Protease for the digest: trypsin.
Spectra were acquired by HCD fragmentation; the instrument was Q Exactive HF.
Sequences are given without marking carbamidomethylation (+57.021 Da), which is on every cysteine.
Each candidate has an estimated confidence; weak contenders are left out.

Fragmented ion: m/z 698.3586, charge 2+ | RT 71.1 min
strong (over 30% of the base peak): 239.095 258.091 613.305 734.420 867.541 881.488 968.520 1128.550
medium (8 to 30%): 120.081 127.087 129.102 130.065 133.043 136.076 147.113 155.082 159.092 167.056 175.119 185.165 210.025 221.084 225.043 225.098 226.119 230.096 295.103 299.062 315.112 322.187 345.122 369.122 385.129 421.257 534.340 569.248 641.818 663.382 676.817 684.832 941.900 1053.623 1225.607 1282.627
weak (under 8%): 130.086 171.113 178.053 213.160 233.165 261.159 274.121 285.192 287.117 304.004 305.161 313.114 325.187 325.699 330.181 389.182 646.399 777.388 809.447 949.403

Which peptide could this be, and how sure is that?
LGPCSFAELVFR
ID confidence: almost certain

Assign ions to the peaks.
120.081  immonium F
127.087  GP-CO internal
133.043  immonium C(cam)
155.082  GP internal
171.113  b2
175.119  y1
185.165  LV-CO internal
213.160  LV internal
230.096  PC-CO internal
258.091  PC internal
305.161  y2-NH3
315.112  GPC internal
322.187  y2
345.122  PCS internal
421.257  y3
534.340  y4
613.305  y10++
641.818  y11++
663.382  y5
734.420  y6
881.488  y7
968.520  y8
1128.550  y9
1225.607  y10
1282.627  y11